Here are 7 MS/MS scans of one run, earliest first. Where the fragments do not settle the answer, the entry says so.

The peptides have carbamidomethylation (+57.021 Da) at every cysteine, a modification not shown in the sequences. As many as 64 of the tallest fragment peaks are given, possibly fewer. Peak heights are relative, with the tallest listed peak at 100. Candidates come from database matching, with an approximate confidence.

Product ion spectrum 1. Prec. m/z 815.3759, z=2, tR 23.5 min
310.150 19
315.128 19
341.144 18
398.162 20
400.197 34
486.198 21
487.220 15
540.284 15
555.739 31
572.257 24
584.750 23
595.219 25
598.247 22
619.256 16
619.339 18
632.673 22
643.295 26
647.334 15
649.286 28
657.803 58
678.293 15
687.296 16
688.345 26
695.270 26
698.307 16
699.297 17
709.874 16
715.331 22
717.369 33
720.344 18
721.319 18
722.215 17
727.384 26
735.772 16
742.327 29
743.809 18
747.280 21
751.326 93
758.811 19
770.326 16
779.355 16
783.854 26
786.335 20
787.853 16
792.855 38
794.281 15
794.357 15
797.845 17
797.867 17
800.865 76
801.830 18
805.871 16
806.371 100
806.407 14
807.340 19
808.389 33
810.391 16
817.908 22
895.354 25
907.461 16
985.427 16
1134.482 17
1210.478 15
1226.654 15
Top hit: no confident match

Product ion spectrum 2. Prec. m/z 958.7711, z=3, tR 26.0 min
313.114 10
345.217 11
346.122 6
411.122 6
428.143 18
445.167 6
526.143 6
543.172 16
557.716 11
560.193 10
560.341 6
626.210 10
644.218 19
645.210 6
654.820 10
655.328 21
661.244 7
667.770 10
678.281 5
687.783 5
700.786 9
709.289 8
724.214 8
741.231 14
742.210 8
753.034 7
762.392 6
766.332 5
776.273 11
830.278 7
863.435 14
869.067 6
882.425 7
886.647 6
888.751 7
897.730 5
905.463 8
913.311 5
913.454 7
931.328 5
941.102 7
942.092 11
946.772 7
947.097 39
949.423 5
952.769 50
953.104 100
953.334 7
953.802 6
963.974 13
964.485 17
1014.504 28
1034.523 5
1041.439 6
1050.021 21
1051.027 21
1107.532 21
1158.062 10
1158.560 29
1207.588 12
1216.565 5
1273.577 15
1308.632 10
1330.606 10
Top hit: unassigned

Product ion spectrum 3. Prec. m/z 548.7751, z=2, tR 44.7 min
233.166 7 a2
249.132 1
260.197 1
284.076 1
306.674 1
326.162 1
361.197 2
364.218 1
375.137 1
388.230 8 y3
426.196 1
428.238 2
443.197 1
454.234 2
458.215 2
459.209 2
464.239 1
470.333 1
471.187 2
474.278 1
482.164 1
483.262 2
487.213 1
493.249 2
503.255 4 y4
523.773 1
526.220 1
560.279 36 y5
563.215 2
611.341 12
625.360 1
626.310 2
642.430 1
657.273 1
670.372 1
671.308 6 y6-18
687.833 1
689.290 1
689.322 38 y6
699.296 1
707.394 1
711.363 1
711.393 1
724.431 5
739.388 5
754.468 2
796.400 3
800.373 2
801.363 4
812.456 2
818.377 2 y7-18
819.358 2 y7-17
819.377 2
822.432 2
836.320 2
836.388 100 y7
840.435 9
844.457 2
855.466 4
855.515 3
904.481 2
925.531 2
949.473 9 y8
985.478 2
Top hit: FIFEGDNVR
ID confidence: firm, 99%
Modifications: none; Order taken from the database: N7-R9

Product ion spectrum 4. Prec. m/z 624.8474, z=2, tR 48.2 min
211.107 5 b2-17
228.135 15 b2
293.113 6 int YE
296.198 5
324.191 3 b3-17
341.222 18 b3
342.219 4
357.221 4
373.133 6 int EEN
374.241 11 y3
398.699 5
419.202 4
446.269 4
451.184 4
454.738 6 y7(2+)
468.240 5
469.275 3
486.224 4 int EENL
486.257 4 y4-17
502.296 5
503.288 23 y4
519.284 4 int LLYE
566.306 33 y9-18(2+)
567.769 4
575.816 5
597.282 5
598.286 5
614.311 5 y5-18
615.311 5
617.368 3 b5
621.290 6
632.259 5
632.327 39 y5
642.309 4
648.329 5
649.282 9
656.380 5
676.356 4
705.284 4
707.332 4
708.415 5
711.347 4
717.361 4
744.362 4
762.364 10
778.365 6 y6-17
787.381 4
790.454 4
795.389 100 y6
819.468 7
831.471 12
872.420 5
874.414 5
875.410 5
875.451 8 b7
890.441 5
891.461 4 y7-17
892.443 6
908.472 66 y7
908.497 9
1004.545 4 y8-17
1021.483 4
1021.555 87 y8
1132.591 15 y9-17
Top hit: VQLLYEENLK
ID confidence: good, 95%
Modifications: none; Order taken from the database: V1-Q2, N8-K10

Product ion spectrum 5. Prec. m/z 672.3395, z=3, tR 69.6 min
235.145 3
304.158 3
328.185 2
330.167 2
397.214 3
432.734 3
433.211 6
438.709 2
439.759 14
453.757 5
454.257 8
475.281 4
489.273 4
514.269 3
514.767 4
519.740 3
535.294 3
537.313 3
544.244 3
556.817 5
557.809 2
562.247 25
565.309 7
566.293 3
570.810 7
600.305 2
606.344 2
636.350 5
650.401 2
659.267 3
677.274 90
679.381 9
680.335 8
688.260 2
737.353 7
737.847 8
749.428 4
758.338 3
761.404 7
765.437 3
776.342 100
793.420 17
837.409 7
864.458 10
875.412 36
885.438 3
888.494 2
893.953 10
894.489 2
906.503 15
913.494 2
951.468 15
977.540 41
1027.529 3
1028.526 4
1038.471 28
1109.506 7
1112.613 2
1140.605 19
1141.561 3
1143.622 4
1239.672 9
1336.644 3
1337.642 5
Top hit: unassigned

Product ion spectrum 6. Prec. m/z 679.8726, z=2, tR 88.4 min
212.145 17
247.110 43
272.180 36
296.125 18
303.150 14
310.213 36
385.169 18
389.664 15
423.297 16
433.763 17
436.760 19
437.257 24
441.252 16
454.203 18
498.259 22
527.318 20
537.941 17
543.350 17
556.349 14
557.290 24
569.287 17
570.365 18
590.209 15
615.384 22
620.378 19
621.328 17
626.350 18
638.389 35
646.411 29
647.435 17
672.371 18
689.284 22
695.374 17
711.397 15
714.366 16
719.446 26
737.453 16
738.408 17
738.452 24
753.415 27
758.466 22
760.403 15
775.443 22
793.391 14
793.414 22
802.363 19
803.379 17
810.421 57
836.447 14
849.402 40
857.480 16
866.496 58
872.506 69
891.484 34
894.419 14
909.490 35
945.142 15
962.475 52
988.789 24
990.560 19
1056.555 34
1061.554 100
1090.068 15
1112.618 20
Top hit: no peptide assigned

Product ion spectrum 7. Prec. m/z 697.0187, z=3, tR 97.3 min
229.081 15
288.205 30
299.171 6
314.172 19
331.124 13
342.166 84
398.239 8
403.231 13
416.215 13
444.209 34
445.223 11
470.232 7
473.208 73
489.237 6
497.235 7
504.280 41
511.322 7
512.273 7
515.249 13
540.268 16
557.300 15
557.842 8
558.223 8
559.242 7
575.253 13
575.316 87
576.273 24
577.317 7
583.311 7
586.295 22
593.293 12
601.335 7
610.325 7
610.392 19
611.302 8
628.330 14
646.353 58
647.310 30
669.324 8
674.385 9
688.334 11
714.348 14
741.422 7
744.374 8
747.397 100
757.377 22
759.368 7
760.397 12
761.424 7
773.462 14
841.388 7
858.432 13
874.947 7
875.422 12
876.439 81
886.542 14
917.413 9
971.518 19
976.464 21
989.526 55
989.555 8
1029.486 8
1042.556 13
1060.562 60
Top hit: none found

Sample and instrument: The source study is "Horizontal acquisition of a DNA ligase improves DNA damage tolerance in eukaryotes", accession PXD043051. Source organism: Adineta vaga. The sample: material: whole animal soluble protein extract. Proteolytic enzyme: trypsin. Run on timsTOF Pro.